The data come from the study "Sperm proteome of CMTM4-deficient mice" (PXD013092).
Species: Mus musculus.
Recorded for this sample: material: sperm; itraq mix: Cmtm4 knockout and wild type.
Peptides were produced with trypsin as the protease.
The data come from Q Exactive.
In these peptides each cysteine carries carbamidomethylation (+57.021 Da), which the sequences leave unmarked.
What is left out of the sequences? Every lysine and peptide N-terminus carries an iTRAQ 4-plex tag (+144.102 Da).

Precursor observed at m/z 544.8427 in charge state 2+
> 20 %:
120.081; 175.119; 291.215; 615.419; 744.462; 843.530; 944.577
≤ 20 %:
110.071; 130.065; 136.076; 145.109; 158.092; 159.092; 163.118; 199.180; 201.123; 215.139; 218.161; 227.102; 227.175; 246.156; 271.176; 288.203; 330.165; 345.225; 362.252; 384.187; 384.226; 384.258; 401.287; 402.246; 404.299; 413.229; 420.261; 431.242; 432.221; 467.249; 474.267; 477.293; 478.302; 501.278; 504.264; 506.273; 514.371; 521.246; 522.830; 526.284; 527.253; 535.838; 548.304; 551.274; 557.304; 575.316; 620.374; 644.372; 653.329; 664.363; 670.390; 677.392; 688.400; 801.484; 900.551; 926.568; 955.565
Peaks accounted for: 175.119 (y1 +R), 288.203 (y2 +L), 401.287 (y3 +L), 514.371 (y4 +L), 615.419 (y5 +T), 744.462 (y6 +E), 843.530 (y7 +V), 246.156 (b1 +T), 345.225 (b2 +V), 474.267 (b3 +E), 575.316 (b4 +T), 688.400 (b5 +L), 801.484 (b6 +L), 158.092 (y1-NH3), 271.176 (y2-NH3), 384.258 (y3-NH3), 557.304 (b4-H2O), 670.390 (b5-H2O), 218.161 (a1), 535.838 (precursor-H2O²⁺), 199.180 (int(LL-CO)), 215.139 (int(TL)), 227.175 (int(LL)), 330.165 (int(VET)), 145.109 (whole tag)
Plausible peptides: {"TVETLLLR": 0.99}
Calculated mass: 1087.6723 Da | Precursor error: -1.3 ppm | Backbone bonds with an ion: 7 of 7 | Protein's organism: Mus musculus | Measured neutral mass: 1087.671 Da | Order not fixed by the main ion series: none